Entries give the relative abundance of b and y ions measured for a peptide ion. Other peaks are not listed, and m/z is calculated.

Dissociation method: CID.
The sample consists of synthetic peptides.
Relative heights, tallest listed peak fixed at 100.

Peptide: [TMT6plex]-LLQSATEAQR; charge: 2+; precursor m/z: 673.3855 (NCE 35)
pico 303.1775 intens. 3.0 "y2"
pico 343.2543 intens. 90.0 "b1"
pico 374.2146 intens. 77.0 "y3"
pico 456.3383 intens. 65.0 "b2"
pico 503.2572 intens. 8.0 "y4"
pico 584.3969 intens. 70.0 "b3"
pico 604.3049 intens. 17.0 "y5"
pico 742.4661 intens. 36.0 "b5"
pico 762.3741 intens. 67.0 "y7"
pico 843.5137 intens. 30.0 "b6"
pico 890.4326 intens. 66.0 "y8"
pico 972.5563 intens. 78.0 "b7"
pico 1003.5167 intens. 100.0 "y9"
pico 1043.5934 intens. 31.0 "b8"
pico 1171.6520 intens. 29.0 "b9"

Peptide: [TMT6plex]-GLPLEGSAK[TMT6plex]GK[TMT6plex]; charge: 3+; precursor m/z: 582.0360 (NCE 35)
pico 188.6415 intens. 1.0 "y1++"
pico 287.1917 intens. 15.0 "b1"
pico 376.2757 intens. 3.0 "y1"
pico 395.7812 intens. 5.0 "y3++"
pico 400.2757 intens. 27.0 "b2"
pico 431.2997 intens. 5.0 "y4++"
pico 433.2972 intens. 10.0 "y2"
pico 474.8158 intens. 5.0 "y5++"
pico 497.3285 intens. 1.0 "b3"
pico 503.3265 intens. 47.0 "y6++"
pico 567.8478 intens. 8.0 "y7++"
pico 610.4125 intens. 4.0 "b4"
pico 624.3898 intens. 3.0 "y8++"
pico 656.4055 intens. 10.0 "b9++"
pico 672.9162 intens. 100.0 "y9++"
pico 684.9162 intens. 3.0 "b10++"
pico 729.4583 intens. 7.0 "y10++"
pico 739.4551 intens. 15.0 "b5"
pico 790.5551 intens. 3.0 "y3"
pico 796.4766 intens. 9.0 "b6"
pico 861.5922 intens. 1.0 "y4"
pico 883.5087 intens. 2.0 "b7"
pico 954.5458 intens. 1.0 "b8"
pico 1005.6457 intens. 3.0 "y6"

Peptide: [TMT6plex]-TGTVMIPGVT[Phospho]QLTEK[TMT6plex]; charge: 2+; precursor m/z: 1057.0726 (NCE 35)
pico 331.2179 intens. 2.0 "b1"
pico 376.2757 intens. 22.0 "y1"
pico 489.2870 intens. 8.0 "b3"
pico 505.3183 intens. 5.0 "y2"
pico 564.2992 intens. 2.0 "y7++"
pico 588.3555 intens. 21.0 "b4"
pico 606.3660 intens. 9.0 "y3"
pico 641.3363 intens. 4.0 "y9++"
pico 697.8783 intens. 2.0 "y10++"
pico 719.4501 intens. 54.0 "y4"
pico 763.3986 intens. 9.0 "y11++"
pico 832.4800 intens. 100.0 "b6"
pico 847.5087 intens. 17.0 "y5"
pico 863.4566 intens. 3.0 "y13++"
pico 929.5328 intens. 12.0 "b7"
pico 986.5542 intens. 12.0 "b8"
pico 1028.5227 intens. 34.0 "y6"
pico 1085.6227 intens. 8.0 "b9"
pico 1127.5911 intens. 2.0 "y7"
pico 1184.6125 intens. 30.0 "y8"
pico 1266.6366 intens. 2.0 "b10"
pico 1281.6653 intens. 61.0 "y9"
pico 1394.7494 intens. 4.0 "y10"
pico 1507.7793 intens. 3.0 "b12"
pico 1525.7898 intens. 6.0 "y11"
pico 1737.8695 intens. 8.0 "b14"

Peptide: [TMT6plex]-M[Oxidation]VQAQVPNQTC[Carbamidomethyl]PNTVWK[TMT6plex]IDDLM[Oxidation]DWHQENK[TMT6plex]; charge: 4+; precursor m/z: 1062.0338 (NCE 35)
pico 376.2757 intens. 12.9 "y1"
pico 377.2056 intens. 8.1 "b1"
pico 442.7430 intens. 9.7 "y5++"
pico 444.8783 intens. 1.6 "y8+++"
pico 476.2740 intens. 3.2 "b2"
pico 482.5730 intens. 1.6 "y9+++"
pico 490.3187 intens. 11.3 "y2"
pico 535.7827 intens. 12.9 "y6++"
pico 559.2576 intens. 1.6 "y11+++"
pico 593.2961 intens. 3.2 "y7++"
pico 596.9523 intens. 1.6 "y12+++"
pico 604.3326 intens. 9.7 "b3"
pico 619.3613 intens. 16.1 "y3"
pico 666.8138 intens. 3.2 "y8++"
pico 675.3697 intens. 11.3 "b4"
pico 716.0383 intens. 3.2 "y13+++"
pico 723.3559 intens. 24.2 "y9++"
pico 747.4199 intens. 32.3 "y4"
pico 778.0647 intens. 6.5 "y14+++"
pico 780.8693 intens. 11.3 "y10++"
pico 803.4283 intens. 43.6 "b5"
pico 811.0875 intens. 8.1 "y15+++"
pico 838.3828 intens. 62.9 "y11++"
pico 844.7701 intens. 4.8 "y16+++"
pico 884.4788 intens. 24.2 "y5"
pico 894.9249 intens. 9.7 "y12++"
pico 902.4967 intens. 100.0 "b6"
pico 915.1353 intens. 29.0 "y18+++"
pico 968.4789 intens. 16.1 "y19+++"
pico 999.5494 intens. 11.3 "b7"
pico 1002.1614 intens. 14.5 "y20+++"
pico 1044.8477 intens. 35.5 "y21+++"
pico 1070.5581 intens. 19.4 "y6"
pico 1073.5538 intens. 8.1 "y13++"
pico 1082.8619 intens. 6.5 "y22+++"
pico 1113.5924 intens. 8.1 "b8"
pico 1148.2357 intens. 19.4 "y24+++"
pico 1166.5935 intens. 35.5 "y14++"
pico 1185.5850 intens. 12.9 "y7"
pico 1190.9219 intens. 4.8 "y25+++"
pico 1209.5913 intens. 11.3 "b26+++"
pico 1214.6008 intens. 6.5 "y26+++"
pico 1216.1277 intens. 9.7 "y15++"
pico 1229.1428 intens. 4.8 "b17++"
pico 1241.6510 intens. 11.3 "b9"
pico 1252.6056 intens. 11.3 "b27+++"
pico 1257.2871 intens. 4.8 "y27+++"
pico 1266.6515 intens. 9.7 "y16++"
pico 1285.6848 intens. 8.1 "b18++"
pico 1290.3099 intens. 9.7 "y28+++"
pico 1323.6730 intens. 6.5 "y17++"
pico 1332.6204 intens. 6.5 "y8"
pico 1342.6986 intens. 19.4 "b10"
pico 1372.1993 intens. 67.7 "y18++"
pico 1400.7118 intens. 17.7 "b20++"
pico 1445.7045 intens. 9.7 "y9"
pico 1452.2147 intens. 8.1 "y19++"
pico 1457.2538 intens. 3.2 "b21++"
pico 1502.7292 intens. 22.6 "b11"
pico 1530.7715 intens. 3.2 "b22++"
pico 1560.7314 intens. 6.5 "y10"
pico 1566.7678 intens. 3.2 "y21++"
pico 1588.2849 intens. 4.8 "b23++"
pico 1623.7893 intens. 3.2 "y22++"
pico 1672.3157 intens. 11.3 "y23++"
pico 1675.7583 intens. 3.2 "y11"
pico 1681.3246 intens. 3.2 "b24++"
pico 1713.8250 intens. 1.6 "b13"
pico 1749.8541 intens. 1.6 "b25++"
pico 1788.8424 intens. 1.6 "y12"

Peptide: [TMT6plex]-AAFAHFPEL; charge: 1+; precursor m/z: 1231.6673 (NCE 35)
pico 372.2444 intens. 2.0 "b2"
pico 519.3129 intens. 11.0 "b3"
pico 590.3500 intens. 21.0 "b4"
pico 642.3246 intens. 2.0 "y5"
pico 727.4089 intens. 56.0 "b5"
pico 860.4301 intens. 2.0 "y7"
pico 874.4773 intens. 100.0 "b6"
pico 931.4672 intens. 2.0 "y8"
pico 971.5300 intens. 2.0 "b7"
pico 1100.5726 intens. 13.0 "b8"

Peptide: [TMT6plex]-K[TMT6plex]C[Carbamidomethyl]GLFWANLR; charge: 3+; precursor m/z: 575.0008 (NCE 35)
pico 175.1190 intens. 5.0 "y1"
pico 288.2030 intens. 4.0 "y2"
pico 294.2177 intens. 5.0 "b1++"
pico 374.2330 intens. 7.0 "b2++"
pico 402.2459 intens. 18.0 "y3"
pico 403.7190 intens. 5.0 "y6++"
pico 459.2858 intens. 36.0 "b4++"
pico 460.2610 intens. 4.0 "y7++"
pico 473.2831 intens. 12.0 "y4"
pico 488.7718 intens. 2.0 "y8++"
pico 532.8200 intens. 52.0 "b5++"
pico 568.7871 intens. 27.0 "y9++"
pico 587.4281 intens. 3.0 "b1"
pico 625.8596 intens. 32.0 "b6++"
pico 659.3624 intens. 18.0 "y5"
pico 661.3782 intens. 43.0 "b7++"
pico 718.3997 intens. 100.0 "b8++"
pico 747.4587 intens. 10.0 "b2"
pico 774.9417 intens. 32.0 "b9++"
pico 804.4802 intens. 1.0 "b3"
pico 806.4308 intens. 20.0 "y6"
pico 917.5643 intens. 2.0 "b4"
pico 919.5148 intens. 4.0 "y7"
pico 976.5363 intens. 5.0 "y8"
pico 1064.6327 intens. 1.0 "b5"
pico 1136.5670 intens. 5.0 "y9"

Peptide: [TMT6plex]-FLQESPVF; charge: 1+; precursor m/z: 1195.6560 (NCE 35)
pico 377.2386 intens. 6.0 "b1"
pico 490.3227 intens. 13.0 "b2"
pico 618.3813 intens. 24.0 "b3"
pico 747.4238 intens. 66.0 "b4"
pico 819.4247 intens. 2.0 "y7"
pico 834.4559 intens. 100.0 "b5"
pico 931.5087 intens. 7.0 "b6"
pico 1030.5770 intens. 65.0 "b7"

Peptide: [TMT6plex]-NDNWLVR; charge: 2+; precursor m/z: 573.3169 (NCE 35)
pico 175.1190 intens. 12.0 "y1"
pico 274.1874 intens. 4.0 "y2"
pico 344.2131 intens. 10.0 "b1"
pico 387.2714 intens. 9.0 "y3"
pico 401.7140 intens. 2.0 "y6++"
pico 459.2401 intens. 97.0 "b2"
pico 687.3937 intens. 100.0 "y5"
pico 759.3623 intens. 44.0 "b4"
pico 802.4206 intens. 9.0 "y6"
pico 872.4464 intens. 51.0 "b5"
pico 971.5148 intens. 37.0 "b6"

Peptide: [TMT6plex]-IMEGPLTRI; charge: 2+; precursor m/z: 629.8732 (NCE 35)
pico 288.2030 intens. 2.0 "y2"
pico 328.7081 intens. 4.0 "y6++"
pico 343.2543 intens. 58.0 "b1"
pico 389.2507 intens. 3.0 "y3"
pico 393.2294 intens. 1.0 "y7++"
pico 458.7497 intens. 2.0 "y8++"
pico 474.2948 intens. 23.0 "b2"
pico 502.3347 intens. 1.0 "y4"
pico 564.3259 intens. 57.0 "b8++"
pico 599.3875 intens. 22.0 "y5"
pico 603.3373 intens. 95.0 "b3"
pico 656.4090 intens. 100.0 "y6"
pico 660.3588 intens. 32.0 "b4"
pico 757.4116 intens. 3.0 "b5"
pico 785.4516 intens. 19.0 "y7"
pico 870.4957 intens. 33.0 "b6"
pico 916.4921 intens. 56.0 "y8"
pico 971.5433 intens. 14.0 "b7"

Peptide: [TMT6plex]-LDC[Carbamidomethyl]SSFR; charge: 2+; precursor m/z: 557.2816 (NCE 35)
pico 175.1190 intens. 7.0 "y1"
pico 322.1874 intens. 2.0 "y2"
pico 343.2543 intens. 10.0 "b1"
pico 386.1581 intens. 2.0 "y6++"
pico 409.2194 intens. 3.0 "y3"
pico 458.2812 intens. 100.0 "b2"
pico 496.2514 intens. 4.0 "y4"
pico 618.3119 intens. 8.0 "b3"
pico 656.2820 intens. 100.0 "y5"
pico 705.3439 intens. 11.0 "b4"
pico 771.3090 intens. 21.0 "y6"
pico 792.3759 intens. 30.0 "b5"
pico 939.4443 intens. 18.0 "b6"

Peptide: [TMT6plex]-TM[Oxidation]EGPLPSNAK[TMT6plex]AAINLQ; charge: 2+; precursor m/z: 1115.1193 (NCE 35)
pico 607.2959 intens. 7.7 "b3"
pico 800.9421 intens. 11.5 "b11++"
pico 836.4606 intens. 15.4 "b12++"
pico 871.9792 intens. 34.6 "b13++"
pico 874.4542 intens. 26.9 "b6"
pico 928.5212 intens. 53.9 "b14++"
pico 985.5427 intens. 53.9 "b15++"
pico 986.6196 intens. 7.7 "y7"
pico 1042.0847 intens. 100.0 "b16++"
pico 1057.6567 intens. 7.7 "y8"
pico 1058.5389 intens. 3.8 "b8"
pico 1171.6996 intens. 3.8 "y9"
pico 1172.5819 intens. 3.8 "b9"
pico 1243.6190 intens. 3.8 "b10"
pico 1355.7844 intens. 50.0 "y11"
pico 1565.9213 intens. 7.7 "y13"
pico 1600.8770 intens. 3.8 "b11"
pico 1622.9427 intens. 23.1 "y14"

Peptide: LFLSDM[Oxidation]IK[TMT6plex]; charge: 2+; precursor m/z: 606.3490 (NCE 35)
pico 261.1598 intens. 32.0 "b2"
pico 374.2438 intens. 11.0 "b3"
pico 376.2757 intens. 100.0 "y1"
pico 419.7307 intens. 4.0 "y5++"
pico 461.2758 intens. 5.0 "b4"
pico 476.2728 intens. 90.0 "y6++"
pico 489.3598 intens. 37.0 "y2"
pico 549.8069 intens. 16.0 "y7++"
pico 576.3028 intens. 18.0 "b5"
pico 636.3952 intens. 28.0 "y3"
pico 723.3382 intens. 12.0 "b6"
pico 751.4221 intens. 28.0 "y4"
pico 836.4222 intens. 23.0 "b7"
pico 838.4542 intens. 76.0 "y5"
pico 951.5382 intens. 19.0 "y6"

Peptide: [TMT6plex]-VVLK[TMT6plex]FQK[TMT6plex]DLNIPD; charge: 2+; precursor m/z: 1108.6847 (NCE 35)
pico 541.3911 intens. 1.0 "b3"
pico 766.0206 intens. 4.0 "b7++"
pico 823.5341 intens. 45.0 "b8++"
pico 880.0761 intens. 6.0 "b9++"
pico 895.0349 intens. 1.0 "y11++"
pico 898.6490 intens. 3.0 "b4"
pico 937.0975 intens. 93.0 "b10++"
pico 944.5690 intens. 2.0 "y12++"
pico 993.6396 intens. 100.0 "b11++"
pico 1042.1660 intens. 6.0 "b12++"
pico 1043.5934 intens. 2.0 "y7"
pico 1045.7174 intens. 2.0 "b5"
pico 1171.6520 intens. 1.0 "y8"
pico 1173.7760 intens. 2.0 "b6"
pico 1318.7205 intens. 2.0 "y9"